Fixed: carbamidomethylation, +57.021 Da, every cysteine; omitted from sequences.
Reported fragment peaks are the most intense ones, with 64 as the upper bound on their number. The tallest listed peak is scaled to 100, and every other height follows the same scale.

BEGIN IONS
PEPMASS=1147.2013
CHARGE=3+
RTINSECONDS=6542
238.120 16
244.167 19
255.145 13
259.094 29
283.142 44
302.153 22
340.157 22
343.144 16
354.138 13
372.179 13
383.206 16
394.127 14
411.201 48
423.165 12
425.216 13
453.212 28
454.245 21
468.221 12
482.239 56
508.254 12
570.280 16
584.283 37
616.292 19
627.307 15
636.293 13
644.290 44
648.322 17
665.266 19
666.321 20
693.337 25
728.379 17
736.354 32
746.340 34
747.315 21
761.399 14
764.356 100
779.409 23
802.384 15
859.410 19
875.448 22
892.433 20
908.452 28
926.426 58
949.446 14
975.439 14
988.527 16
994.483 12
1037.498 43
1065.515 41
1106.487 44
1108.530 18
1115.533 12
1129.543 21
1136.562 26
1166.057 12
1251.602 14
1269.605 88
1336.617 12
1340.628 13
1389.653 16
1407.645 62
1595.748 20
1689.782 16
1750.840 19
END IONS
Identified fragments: 802.384 [y7] | 859.410 [y8] | 1115.533 [y12] | 1269.605 [y14] | 1340.628 [y15] | 1750.840 [y21] | 423.165 [b3] | 665.266 [b7] | 764.356 [b8] | 975.439 [b11] | 1106.487 [b12] | 1407.645 [b15] | 1689.782 [b19] | 1251.602 [y14-H2O] | 746.340 [b8-H2O] | 747.315 [b8-NH3] | 736.354 [a8] | 283.142 [PGGA internal] | 302.153 [PGF internal] | 343.144 [PGGM internal] | 372.179 [IEE internal] | 411.201 [PGAGGA internal] | 570.280 [PTIEE internal]
Peptide: MYQGAGGVPGGMPGFPGGAPGAGGAAPGAGGAGPTIEEVD (high)
Mods: none
Error: +6.2 ppm
Backbone bonds with an ion: 12 of 39
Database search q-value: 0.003
Taxon: Bombyx mori
Observed mass: 3438.582 Da

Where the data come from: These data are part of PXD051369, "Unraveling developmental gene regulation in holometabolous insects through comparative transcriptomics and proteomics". Derived from Bombyx mori. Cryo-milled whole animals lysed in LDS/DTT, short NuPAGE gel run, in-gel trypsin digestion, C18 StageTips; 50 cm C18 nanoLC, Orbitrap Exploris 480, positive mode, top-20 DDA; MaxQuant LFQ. Sample details: material: whole animal; time: egg, freshly laid (white); stage: egg. Proteolytic enzyme: trypsin. Instrument: Orbitrap Exploris 480; fragmentation: HCD.